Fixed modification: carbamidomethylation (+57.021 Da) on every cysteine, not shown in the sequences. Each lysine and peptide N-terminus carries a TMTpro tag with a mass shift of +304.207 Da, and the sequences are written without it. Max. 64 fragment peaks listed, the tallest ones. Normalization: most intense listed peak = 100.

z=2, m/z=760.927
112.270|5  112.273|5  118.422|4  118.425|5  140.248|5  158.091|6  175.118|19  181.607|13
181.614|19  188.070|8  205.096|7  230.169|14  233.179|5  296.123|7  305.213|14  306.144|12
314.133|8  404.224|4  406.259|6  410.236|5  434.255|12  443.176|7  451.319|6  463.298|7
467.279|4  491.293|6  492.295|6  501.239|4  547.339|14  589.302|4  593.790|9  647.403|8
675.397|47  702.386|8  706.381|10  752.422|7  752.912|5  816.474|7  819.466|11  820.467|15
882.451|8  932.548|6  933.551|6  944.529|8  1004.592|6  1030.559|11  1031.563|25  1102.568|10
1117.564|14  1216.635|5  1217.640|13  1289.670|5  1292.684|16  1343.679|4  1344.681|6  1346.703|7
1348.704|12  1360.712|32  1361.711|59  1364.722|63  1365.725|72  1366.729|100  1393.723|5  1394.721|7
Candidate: WSQLLANSAAR
Match confidence: probable
Close rivals: -
Calculated monoisotopic mass: 1519.8432 Da
Matched intensity: 13%
Backbone bonds with an ion: 6 of 10
Protein: Spectrin alpha chain, non-erythrocytic 1 (SPTAN1, Q13813)
Precursor neutral mass: 1519.839 Da
Ions assigned: [(175.12, "y1+"), (305.21, "whole tag"), (1030.56, "y10+"), (819.47, "b4+"), (706.38, "b3+"), (702.39, "y7+"), (463.30, "a1+"), (933.55, "b5+ 13C"), (932.55, "b5+"), (491.29, "b1+"), (158.09, "y1-NH3+"), (589.30, "y6+"), (501.24, "y5-NH3+"), (404.22, "y4+")]

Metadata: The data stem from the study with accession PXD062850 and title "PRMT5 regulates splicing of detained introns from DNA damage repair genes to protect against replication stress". Organism of origin: Homo sapiens. Experimental condition: material: Merkel cell carcinoma cells. Proteolysis was carried out with trypsin. The spectra come from Orbitrap Eclipse, and fragmentation was by HCD.